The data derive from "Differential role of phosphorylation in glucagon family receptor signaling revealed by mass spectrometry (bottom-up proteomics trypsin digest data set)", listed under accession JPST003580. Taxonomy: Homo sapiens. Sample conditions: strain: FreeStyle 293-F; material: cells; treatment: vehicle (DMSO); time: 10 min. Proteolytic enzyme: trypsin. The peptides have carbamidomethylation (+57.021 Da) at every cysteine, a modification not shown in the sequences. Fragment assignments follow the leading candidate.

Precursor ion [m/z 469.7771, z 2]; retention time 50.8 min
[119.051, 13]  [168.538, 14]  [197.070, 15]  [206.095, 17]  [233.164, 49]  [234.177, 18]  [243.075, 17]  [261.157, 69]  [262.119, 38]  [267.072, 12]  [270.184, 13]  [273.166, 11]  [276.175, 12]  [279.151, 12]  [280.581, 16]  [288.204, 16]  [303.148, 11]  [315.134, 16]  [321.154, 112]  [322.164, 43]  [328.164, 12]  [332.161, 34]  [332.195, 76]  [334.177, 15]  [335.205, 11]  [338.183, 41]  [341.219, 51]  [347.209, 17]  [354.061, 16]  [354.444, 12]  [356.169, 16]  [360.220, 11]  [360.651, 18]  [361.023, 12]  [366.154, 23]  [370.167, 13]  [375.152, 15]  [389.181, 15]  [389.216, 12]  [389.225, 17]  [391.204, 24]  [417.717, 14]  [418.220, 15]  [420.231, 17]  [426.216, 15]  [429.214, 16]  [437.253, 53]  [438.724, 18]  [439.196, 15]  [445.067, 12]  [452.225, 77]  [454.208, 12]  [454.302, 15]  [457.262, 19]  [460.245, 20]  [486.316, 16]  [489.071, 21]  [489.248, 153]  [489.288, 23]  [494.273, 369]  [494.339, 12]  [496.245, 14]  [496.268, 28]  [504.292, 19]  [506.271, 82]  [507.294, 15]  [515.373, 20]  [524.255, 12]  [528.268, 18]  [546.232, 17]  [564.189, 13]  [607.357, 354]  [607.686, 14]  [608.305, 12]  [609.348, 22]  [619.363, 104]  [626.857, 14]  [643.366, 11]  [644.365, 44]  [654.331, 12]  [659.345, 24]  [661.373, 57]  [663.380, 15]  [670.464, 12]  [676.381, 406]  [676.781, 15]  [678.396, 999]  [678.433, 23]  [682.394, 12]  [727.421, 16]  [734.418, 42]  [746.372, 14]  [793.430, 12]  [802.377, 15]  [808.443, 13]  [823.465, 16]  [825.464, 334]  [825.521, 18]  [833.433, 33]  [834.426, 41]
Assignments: 233.16 = a2, 261.16 = b2, 270.18 = internal-LGV, 321.15 = y2-NH3, 332.20 = b3, 338.18 = y2, 341.22 = internal-ALGV, 389.22 = internal-FALG, 437.25 = y3, 494.27 = y4, 607.36 = y5, 661.37 = y6-NH3, 678.40 = y6, 808.44 = y7-NH3, 825.46 = y7
Sequence: LFALGVYR, 0.99
Modifications: none
Calculated monoisotopic mass: 937.5385 Da
Mass error: +1.2 ppm
Intensity explained: 54%
Bond coverage: 6 of 7
Protein: ER lumen protein-retaining receptor 1 (KDELR1, P24390)
Protein's organism: Homo sapiens
Precursor neutral mass: 937.540 Da
Specificity: one end was not made by the enzyme
Order taken from the database: Y7-R8